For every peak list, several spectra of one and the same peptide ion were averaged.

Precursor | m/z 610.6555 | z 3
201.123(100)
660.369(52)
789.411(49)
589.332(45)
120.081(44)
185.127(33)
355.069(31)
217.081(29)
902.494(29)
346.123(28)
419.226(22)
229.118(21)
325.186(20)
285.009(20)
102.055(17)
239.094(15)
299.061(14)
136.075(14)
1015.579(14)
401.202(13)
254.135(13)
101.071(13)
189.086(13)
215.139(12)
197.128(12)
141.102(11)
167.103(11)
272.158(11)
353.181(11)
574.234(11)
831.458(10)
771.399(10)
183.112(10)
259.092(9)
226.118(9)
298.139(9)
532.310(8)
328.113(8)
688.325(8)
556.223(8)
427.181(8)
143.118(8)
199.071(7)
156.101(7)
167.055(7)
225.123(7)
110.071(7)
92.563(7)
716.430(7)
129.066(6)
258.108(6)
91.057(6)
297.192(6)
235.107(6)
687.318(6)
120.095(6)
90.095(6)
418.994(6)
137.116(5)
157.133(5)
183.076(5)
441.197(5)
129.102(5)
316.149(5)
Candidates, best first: {"DLSEELQILEAGLFSR[+10.0083]": "99%"}
Formula: C74[13C]6H130N16[15N]4O28
Calculated mass: 1828.9446 Da
Explained intensity: 65%
Backbone bonds with an ion: 13 of 15
Protein: DNA-directed RNA polymerase subunit beta (rpoB, P0A8V2)
Protein's organism: Escherichia coli
Residues whose order the peaks leave open: D1-L2
Annotation: {"185.127": "y1", "272.158": "y2", "419.226": "y3", "532.310": "y4", "589.332": "y5", "660.369": "y6", "789.411": "y7", "902.494": "y8", "1015.579": "y9", "229.118": "b2", "316.149": "b3", "574.234": "b5", "687.318": "b6", "771.399": "y7-H2O", "298.139": "b3-H2O", "427.181": "b4-H2O", "556.223": "b5-H2O", "201.123": "a2", "129.066": "internal-AG", "189.086": "internal-SE-CO", "199.071": "internal-SE-H2O", "217.081": "internal-SE", "235.107": "internal-FS", "258.108": "internal-EAG", "259.092": "internal-EE", "328.113": "internal-SEE-H2O", "346.123": "internal-SEE", "101.071": "imm. Q", "102.055": "imm. E", "120.081": "imm. F"}

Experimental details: Organism(s): Escherichia coli. Spectra were acquired by HCD fragmentation.